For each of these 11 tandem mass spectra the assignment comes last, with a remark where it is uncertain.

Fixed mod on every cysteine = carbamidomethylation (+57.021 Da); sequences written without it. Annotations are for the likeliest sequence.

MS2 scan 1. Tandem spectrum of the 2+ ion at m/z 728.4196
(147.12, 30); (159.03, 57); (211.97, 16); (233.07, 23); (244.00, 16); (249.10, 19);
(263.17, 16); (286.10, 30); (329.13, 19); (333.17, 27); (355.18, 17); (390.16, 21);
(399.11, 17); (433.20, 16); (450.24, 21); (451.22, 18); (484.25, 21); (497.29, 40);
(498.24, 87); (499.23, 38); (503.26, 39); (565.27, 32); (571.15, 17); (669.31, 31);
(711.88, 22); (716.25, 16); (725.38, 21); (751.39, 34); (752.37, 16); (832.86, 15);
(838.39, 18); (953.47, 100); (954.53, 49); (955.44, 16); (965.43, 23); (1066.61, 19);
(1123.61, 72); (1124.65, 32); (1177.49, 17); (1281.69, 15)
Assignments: [(147.12, "y1"), (159.03, "Imm-W"), (333.17, "y2"), (390.16, "y3"), (484.25, "b4"), (503.26, "y4"), (725.38, "b6"), (838.39, "b7"), (953.47, "b8"), (954.53, "b8 13C"), (1066.61, "b9"), (1123.61, "b10"), (1124.65, "b10 13C"), (1281.69, "a11")]
Call: VRIDQLLDLGWK
Conf.: 0.99
Competing matches: none found
Modified residues: none
Chemical formula: C67H110N18O18
Theoretical neutral mass: 1454.8245 Da
Mass error: +0.1 ppm
Protein match: NAD(P)H-quinone oxidoreductase subunit 1 (ndhA, Q115G5)
Protein positions: 335-346
Taxon: Trichodesmium erythraeum
Residues whose order the peaks leave open: V1-D4, Q5-L6

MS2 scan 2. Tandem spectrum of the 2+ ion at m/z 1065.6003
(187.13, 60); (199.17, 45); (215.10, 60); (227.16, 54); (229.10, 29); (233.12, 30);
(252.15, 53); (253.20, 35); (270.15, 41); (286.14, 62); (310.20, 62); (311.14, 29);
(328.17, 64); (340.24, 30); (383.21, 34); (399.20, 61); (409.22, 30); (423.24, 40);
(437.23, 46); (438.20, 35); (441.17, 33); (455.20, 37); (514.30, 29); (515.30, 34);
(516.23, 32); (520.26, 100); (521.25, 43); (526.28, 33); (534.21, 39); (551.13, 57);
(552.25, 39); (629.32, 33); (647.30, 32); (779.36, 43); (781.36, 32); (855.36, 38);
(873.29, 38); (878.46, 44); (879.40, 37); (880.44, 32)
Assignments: [(199.17, "a2"), (227.16, "b2"), (310.20, "b3-18"), (328.17, "b3"), (423.24, "y3"), (441.17, "b4"), (520.26, "y4"), (521.25, "y4 13C")]
Call: IITLAPELDSTETIIPYLK
Conf.: 0.90
Competing matches: none found
Modified residues: none
Chemical formula: C99H164N20O31
Theoretical neutral mass: 2129.1871 Da
Mass error: -0.5 ppm
Protein match: N-acetylglucosamine 6-phosphate deacetylase (Tery_4474, Q10WB3)
Protein positions: 175-193
Taxon: Trichodesmium erythraeum
Residues whose order the peaks leave open: A5-I15, Y17-K19

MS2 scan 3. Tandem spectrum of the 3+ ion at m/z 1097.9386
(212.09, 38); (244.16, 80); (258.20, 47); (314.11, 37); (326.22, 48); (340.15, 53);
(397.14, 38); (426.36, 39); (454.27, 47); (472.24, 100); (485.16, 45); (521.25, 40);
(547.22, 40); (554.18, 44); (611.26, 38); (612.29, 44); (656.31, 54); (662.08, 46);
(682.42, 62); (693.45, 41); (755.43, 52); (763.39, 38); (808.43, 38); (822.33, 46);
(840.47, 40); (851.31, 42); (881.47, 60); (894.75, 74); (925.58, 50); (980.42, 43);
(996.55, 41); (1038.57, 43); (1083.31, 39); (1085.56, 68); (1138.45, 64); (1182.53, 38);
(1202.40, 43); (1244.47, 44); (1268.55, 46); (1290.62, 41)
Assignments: [(244.16, "y2"), (258.20, "b2"), (454.27, "b4-18 or y4-18"), (472.24, "y4 or b4"), (656.31, "y6"), (682.42, "b6"), (755.43, "y7"), (881.47, "b8"), (925.58, "y9"), (996.55, "y10"), (1182.53, "y12")]
Call: KETIPIAQGSILM(+15.99)VQNNQQVSAGIVLAEVPK
Conf.: 0.90
Competing matches: none found
Modified residues: oxidation on M13
Chemical formula: C144H247N39O46S
Theoretical neutral mass: 3290.7908 Da
Mass error: +1.0 ppm
Protein match: DNA-directed RNA polymerase subunit beta' (rpoC2, Q110H3)
Protein positions: 400-430
Taxon: Trichodesmium erythraeum
Residues whose order the peaks leave open: K1-E2, T3-I6, A7-Q8, G9-Q19, V20-S21, G23-I24, L26-V29, P30-K31

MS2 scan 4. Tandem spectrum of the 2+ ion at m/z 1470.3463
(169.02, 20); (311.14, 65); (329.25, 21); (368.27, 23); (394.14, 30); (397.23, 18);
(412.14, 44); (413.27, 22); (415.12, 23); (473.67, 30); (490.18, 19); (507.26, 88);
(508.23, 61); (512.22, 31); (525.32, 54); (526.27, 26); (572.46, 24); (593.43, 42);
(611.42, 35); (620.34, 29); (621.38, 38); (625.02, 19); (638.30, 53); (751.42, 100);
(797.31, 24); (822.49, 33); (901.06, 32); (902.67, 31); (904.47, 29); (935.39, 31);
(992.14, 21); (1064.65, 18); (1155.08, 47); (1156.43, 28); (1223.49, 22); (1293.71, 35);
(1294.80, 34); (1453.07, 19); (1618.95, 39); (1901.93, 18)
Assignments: [(368.27, "y3-17"), (507.26, "b5-18"), (525.32, "b5"), (620.34, "b6-18"), (621.38, "b6-17"), (638.30, "b6"), (751.42, "y7"), (822.49, "y8"), (904.47, "b9-17"), (935.39, "y9"), (1064.65, "y10"), (1293.71, "y13"), (1294.80, "y13 13C"), (1618.95, "y16")]
Call: IPVNTLPSVVEGDLLVAGTEIAPGIVIPR
Conf.: 0.90
Competing matches: none found
Modified residues: none
Chemical formula: C134H227N33O40
Theoretical neutral mass: 2938.6743 Da
Mass error: +1.3 ppm
Protein match: DNA-directed RNA polymerase subunit beta' (rpoC2, Q110H3)
Protein positions: 944-972
Taxon: Trichodesmium erythraeum
Residues whose order the peaks leave open: I1-T5, P7-D13, L14-V16, A17-T19, P23-R29

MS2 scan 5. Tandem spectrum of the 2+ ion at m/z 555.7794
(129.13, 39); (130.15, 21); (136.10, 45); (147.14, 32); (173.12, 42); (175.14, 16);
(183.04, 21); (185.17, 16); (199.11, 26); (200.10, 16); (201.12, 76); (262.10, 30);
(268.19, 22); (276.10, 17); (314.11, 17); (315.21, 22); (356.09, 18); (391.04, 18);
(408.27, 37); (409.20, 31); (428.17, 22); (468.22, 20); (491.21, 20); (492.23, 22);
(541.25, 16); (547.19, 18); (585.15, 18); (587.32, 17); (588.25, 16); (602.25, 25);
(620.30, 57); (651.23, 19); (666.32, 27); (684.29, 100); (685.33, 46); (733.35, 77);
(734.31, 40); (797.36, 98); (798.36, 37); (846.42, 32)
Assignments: [(129.13, "y1-18"), (147.14, "y1"), (173.12, "a2"), (183.04, "b2-18"), (201.12, "b2"), (276.10, "y2-18"), (314.11, "b3"), (408.27, "y3"), (491.21, "y8(2+)"), (666.32, "y5-18"), (684.29, "y5"), (685.33, "y5 13C"), (797.36, "y6"), (798.36, "y6 13C")]
Call: EAIIEM(+15.99)NFK
Conf.: 0.99
Competing matches: none found
Modified residues: oxidation on M6
Chemical formula: C49H79N11O16S
Theoretical neutral mass: 1109.5427 Da
Mass error: +1.4 ppm
Protein match: KpsF/GutQ family protein (Tery_3105, Q10ZT6)
Protein positions: 221-229
Taxon: Trichodesmium erythraeum
Residues whose order the peaks leave open: E5-M6, N7-F8

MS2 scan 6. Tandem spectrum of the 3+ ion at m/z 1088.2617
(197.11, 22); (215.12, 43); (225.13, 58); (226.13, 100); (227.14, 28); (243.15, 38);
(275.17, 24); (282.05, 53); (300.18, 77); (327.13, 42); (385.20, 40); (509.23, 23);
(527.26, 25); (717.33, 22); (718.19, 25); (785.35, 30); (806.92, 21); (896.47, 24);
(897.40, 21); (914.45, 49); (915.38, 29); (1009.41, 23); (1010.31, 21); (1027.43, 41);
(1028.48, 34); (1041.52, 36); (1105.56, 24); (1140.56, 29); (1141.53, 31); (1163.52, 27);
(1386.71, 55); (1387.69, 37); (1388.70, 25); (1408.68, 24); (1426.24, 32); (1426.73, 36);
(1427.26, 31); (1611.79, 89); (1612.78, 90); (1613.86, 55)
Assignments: [(215.12, "a2"), (225.13, "b2-18"), (243.15, "b2"), (275.17, "y3"), (282.05, "b3-18"), (300.18, "b3"), (717.33, "y7"), (806.92, "y16(2+)"), (1105.56, "y11"), (1386.71, "y14"), (1387.69, "y14 13C"), (1426.24, "y27(2+)"), (1611.79, "y16"), (1612.78, "y16 13C")]
Call: EIGLPQTTVEEEILVPKPLASTSIAEEIAGK
Conf.: 0.90
Competing matches: none found
Modified residues: none
Chemical formula: C145H244N34O50
Theoretical neutral mass: 3261.7596 Da
Mass error: +1.1 ppm
Protein match: DUF3134 domain-containing protein (Tery_4590, Q10W08)
Protein positions: 215-245
Taxon: Trichodesmium erythraeum
Residues whose order the peaks leave open: E1-I2, P5-V15, P16-K17, P18-A20, S21-I24, A25-I28, A29-K31

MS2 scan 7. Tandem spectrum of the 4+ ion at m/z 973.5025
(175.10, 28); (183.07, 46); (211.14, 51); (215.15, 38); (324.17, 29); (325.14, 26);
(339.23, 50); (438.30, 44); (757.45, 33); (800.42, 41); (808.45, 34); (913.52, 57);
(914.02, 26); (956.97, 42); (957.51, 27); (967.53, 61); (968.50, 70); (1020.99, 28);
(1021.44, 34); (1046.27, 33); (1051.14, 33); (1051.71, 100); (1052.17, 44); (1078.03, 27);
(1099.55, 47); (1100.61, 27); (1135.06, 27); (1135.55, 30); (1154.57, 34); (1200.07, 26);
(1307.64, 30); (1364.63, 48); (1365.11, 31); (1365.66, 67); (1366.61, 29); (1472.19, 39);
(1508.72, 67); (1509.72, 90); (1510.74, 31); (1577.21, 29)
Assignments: [(175.10, "y1"), (215.15, "a2"), (800.42, "y8"), (913.52, "y9"), (956.97, "y18(2+)"), (1021.44, "y19(2+)"), (1051.14, "y30(3+)"), (1078.03, "y20(2+)"), (1099.55, "y11"), (1100.61, "y11 13C"), (1135.06, "y21(2+)"), (1307.64, "y24(2+)"), (1364.63, "y13"), (1365.11, "y25(2+)"), (1365.66, "b14"), (1366.61, "b14 13C")]
Call: ELSSPLLPLGGVDSEENIESPIHLHQGEIGQNGGIVR
Conf.: 0.90
Competing matches: none found
Modified residues: none
Chemical formula: C168H272N48O58
Theoretical neutral mass: 3889.9810 Da
Mass error: -0.0 ppm
Protein match: Hemolysin-type calcium-binding region (Tery_2055, Q113M8)
Protein positions: 52-88
Taxon: Trichodesmium erythraeum
Residues whose order the peaks leave open: E1-L7, P8-V12, S20-L24, H25-Q26, G27-E28, G30-V36

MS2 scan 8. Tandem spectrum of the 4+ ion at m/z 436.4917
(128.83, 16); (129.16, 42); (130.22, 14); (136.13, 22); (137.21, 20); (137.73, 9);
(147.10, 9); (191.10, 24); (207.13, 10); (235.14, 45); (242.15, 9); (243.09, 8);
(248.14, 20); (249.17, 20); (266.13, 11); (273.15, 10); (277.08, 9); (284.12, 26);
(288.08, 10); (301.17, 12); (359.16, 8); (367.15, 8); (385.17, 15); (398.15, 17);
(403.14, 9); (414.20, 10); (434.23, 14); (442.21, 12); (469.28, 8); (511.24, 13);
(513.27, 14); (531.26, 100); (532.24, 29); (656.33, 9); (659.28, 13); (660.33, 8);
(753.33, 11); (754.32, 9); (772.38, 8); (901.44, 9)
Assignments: [(129.16, "y1-18"), (136.13, "Imm-Y"), (147.10, "y1"), (191.10, "a2"), (248.14, "y2"), (266.13, "y5(2+)"), (288.08, "a3"), (359.16, "y3-18"), (434.23, "y4"), (513.27, "y5-18"), (531.26, "y5"), (532.24, "y5 13C"), (659.28, "y6"), (772.38, "y7"), (901.44, "y8")]
Call: FAPHYLLELKPGETK
Conf.: 0.99
Competing matches: none found
Modified residues: none
Chemical formula: C83H127N19O22
Theoretical neutral mass: 1741.9403 Da
Mass error: -1.5 ppm
Protein match: Uncharacterized protein (Tery_1943, Q113X7)
Protein positions: 304-318
Taxon: Trichodesmium erythraeum
Residues whose order the peaks leave open: F1-L7, G12-E13

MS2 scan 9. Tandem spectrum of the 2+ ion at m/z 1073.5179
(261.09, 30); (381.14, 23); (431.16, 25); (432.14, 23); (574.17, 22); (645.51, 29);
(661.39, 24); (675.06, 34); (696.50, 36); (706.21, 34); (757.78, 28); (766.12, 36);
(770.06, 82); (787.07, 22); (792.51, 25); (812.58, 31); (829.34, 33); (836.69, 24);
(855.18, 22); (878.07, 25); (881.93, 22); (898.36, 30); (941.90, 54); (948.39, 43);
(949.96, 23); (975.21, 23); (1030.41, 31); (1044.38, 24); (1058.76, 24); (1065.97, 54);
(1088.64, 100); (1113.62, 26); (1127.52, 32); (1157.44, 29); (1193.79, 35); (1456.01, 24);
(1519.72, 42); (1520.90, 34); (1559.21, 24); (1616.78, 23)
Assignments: [(261.09, "y2 or b2"), (574.17, "y5-18"), (1058.76, "b10"), (1088.64, "y9")]
Call: FIAISNGELIHTEESEDNK
Conf.: 0.60
Competing matches: something else 0.40

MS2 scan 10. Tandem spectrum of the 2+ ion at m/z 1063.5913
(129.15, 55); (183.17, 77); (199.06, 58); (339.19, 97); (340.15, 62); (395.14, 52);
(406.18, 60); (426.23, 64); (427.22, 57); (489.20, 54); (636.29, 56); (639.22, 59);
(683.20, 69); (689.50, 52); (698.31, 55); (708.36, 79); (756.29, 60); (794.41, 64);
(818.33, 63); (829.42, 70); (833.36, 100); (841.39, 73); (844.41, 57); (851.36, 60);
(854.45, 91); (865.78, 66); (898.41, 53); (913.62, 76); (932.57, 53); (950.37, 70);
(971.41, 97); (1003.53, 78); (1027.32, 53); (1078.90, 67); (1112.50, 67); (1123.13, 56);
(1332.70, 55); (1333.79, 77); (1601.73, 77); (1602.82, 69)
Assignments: [(129.15, "y1-18"), (794.41, "b8"), (844.41, "y7"), (865.78, "y15(2+)"), (1332.70, "y11"), (1601.73, "y14"), (1602.82, "y14 13C")]
Call: VSPIKPGDPIDYKDVELLK
Conf.: 0.60
Competing matches: something else 0.40

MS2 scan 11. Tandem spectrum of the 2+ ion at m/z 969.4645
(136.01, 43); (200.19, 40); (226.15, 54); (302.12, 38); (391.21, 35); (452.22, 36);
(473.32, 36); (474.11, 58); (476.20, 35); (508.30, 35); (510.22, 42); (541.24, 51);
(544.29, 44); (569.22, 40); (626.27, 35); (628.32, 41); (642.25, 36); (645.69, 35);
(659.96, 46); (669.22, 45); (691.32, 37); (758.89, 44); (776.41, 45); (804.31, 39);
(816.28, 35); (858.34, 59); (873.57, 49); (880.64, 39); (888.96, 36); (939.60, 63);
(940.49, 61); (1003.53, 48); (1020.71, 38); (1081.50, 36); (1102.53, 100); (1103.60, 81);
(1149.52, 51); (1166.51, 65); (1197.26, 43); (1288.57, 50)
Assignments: [(136.01, "Imm-Y"), (473.32, "y4"), (544.29, "y5"), (569.22, "b5-17"), (691.32, "y6"), (804.31, "y7"), (1003.53, "y9"), (1166.51, "y10")]
Call: ENLDNWYAQIM(+15.99)AVQAR
Conf.: 0.90
Competing matches: none found
Modified residues: oxidation on M11
Chemical formula: C84H128N24O27S
Theoretical neutral mass: 1936.9101 Da
Mass error: +2.2 ppm
Protein match: Methyltransferase type 11 (Tery_3190, Q10ZL0)
Protein positions: 21-36
Taxon: Trichodesmium erythraeum
Residues whose order the peaks leave open: E1-W6, A8-Q9, V13-R16

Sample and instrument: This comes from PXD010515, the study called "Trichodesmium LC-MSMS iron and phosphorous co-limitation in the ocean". The material is from Trichodesmium erythraeum IMS101. Proteolysis was carried out with trypsin. Measurements were performed with Orbitrap Fusion as the instrument. The fragment scans are low resolution (about ±0.5 m/z).